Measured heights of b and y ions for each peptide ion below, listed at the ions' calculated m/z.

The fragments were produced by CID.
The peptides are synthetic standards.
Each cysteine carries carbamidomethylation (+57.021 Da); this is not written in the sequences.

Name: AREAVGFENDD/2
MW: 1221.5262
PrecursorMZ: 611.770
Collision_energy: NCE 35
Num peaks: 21
228.15 31 b2
249.07 187 y2
357.19 718 b3
363.11 172 y3
366.20 47 b7^2
428.23 500 b4
430.72 78 b8^2
487.74 140 b9^2
492.16 281 y4
527.29 859 b5
545.25 999 b10^2
576.25 265 y10^2
584.32 780 b6
639.23 78 y5
696.25 406 y6
731.38 734 b7
795.32 234 y7
860.43 343 b8
866.35 31 y8
974.47 234 b9
995.40 125 y9

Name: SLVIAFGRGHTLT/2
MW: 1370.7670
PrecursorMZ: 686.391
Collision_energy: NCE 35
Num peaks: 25
201.12 20 b2
300.19 110 b3
334.20 10 y3
371.20 40 y7^2
413.28 50 b4
444.74 10 y8^2
471.26 30 y4
480.26 30 y9^2
484.31 60 b5
519.80 140 b10^2
528.28 120 y5
536.80 100 y10^2
570.32 739 b11^2
586.33 180 y11^2
626.86 999 b12^2
631.38 70 b6
642.87 70 y12^2
741.40 180 y7
844.50 90 b8
888.47 240 y8
901.53 40 b9
959.51 210 y9
1038.58 110 b10
1072.59 100 y10
1139.63 30 b11

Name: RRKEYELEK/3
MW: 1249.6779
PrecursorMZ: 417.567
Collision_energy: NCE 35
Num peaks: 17
147.11 90 y1
221.16 40 b3^2
259.64 20 y4^2
276.16 30 y2
285.68 30 b4^2
313.21 10 b2
341.18 10 y5^2
367.21 20 b5^2
389.24 50 y3
405.70 120 y6^2
431.73 200 b6^2
469.75 40 y7^2
488.27 350 b7^2
518.28 50 y4
547.80 20 y8^2
552.79 999 b8^2
681.35 20 y5